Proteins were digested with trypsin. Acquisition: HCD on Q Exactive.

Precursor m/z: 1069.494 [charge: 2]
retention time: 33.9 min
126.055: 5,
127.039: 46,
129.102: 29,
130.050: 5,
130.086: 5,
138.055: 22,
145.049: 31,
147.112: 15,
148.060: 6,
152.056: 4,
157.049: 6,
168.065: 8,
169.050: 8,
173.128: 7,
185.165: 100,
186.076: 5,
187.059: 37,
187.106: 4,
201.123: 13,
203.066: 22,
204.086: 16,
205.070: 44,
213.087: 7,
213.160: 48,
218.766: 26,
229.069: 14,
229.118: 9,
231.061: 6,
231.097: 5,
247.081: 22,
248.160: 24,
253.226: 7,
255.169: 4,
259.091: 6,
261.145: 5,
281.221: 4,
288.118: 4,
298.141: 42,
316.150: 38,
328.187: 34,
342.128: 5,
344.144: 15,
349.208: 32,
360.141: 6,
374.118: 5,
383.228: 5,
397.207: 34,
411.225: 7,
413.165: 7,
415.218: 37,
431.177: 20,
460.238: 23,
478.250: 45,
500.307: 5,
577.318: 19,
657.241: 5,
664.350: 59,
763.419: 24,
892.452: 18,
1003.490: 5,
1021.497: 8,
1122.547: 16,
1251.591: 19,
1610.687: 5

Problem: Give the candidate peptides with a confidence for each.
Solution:
- VIDSLDDEETEEVSVETTK - 99%

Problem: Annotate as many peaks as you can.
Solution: 129.102 y(1)-H2O; 130.086 y(1)-NH3; 147.112 y(1); 173.128 internal SL-CO; 185.165 a(2); 187.106 internal VS; 201.123 internal SL; 203.066 internal DS; 213.087 internal ET-H2O; 213.160 b(2); 229.118 internal ID; 231.061 internal DD; 231.097 internal ET; 248.160 y(2); 259.091 internal EE; 298.141 internal IDS-H2O; 316.150 internal IDS; 328.187 b(3); 342.128 internal EET-H2O; 344.144 internal LDD; 349.208 y(3); 360.141 internal EET; 374.118 internal DEE; 397.207 b(4)-H2O; 415.218 b(4); 431.177 internal DSLD; 460.238 y(4)-H2O; 478.250 y(4); 577.318 y(5); 664.350 y(6); 763.419 y(7); 892.452 y(8); 1003.490 y(9)-H2O; 1021.497 y(9); 1122.547 y(10); 1251.591 y(11); 1610.687 y(14)

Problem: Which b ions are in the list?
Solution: b2, b3 and b4.